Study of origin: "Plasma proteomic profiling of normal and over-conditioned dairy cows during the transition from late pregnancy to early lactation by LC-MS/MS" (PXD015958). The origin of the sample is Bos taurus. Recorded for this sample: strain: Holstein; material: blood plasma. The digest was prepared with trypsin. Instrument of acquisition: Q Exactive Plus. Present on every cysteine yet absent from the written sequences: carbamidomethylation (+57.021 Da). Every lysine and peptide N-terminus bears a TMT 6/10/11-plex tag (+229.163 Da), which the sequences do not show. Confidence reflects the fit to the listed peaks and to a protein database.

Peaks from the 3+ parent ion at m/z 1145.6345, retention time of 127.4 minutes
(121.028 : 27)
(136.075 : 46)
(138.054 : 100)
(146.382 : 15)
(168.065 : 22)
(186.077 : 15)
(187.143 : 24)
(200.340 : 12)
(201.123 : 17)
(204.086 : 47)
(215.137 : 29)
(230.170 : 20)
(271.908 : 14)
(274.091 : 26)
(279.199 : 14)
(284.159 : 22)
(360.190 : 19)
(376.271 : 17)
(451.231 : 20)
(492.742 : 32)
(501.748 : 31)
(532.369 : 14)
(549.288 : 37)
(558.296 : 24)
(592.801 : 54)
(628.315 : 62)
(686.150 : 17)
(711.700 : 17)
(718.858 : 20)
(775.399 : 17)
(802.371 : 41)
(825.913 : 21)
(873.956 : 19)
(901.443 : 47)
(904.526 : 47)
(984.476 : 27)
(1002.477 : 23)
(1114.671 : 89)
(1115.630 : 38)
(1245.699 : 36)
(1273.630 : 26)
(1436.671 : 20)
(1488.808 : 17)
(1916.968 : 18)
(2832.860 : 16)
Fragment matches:
* 136.075 = imm Y
* 558.296 = b4+
* 802.371 = b6+
* 901.443 = b7+
* 904.526 = y8+
* 984.476 = b8-H2O+
* 1002.477 = b8+
* 1114.671 = y10+
* 1245.699 = y11+
* 1273.630 = b11+
* 1436.671 = b12+
Putative peptide: GGVDDEVTLSAYITIALLEMPLPVTHPVVR (uncertain)
Measured neutral mass: 3433.882 Da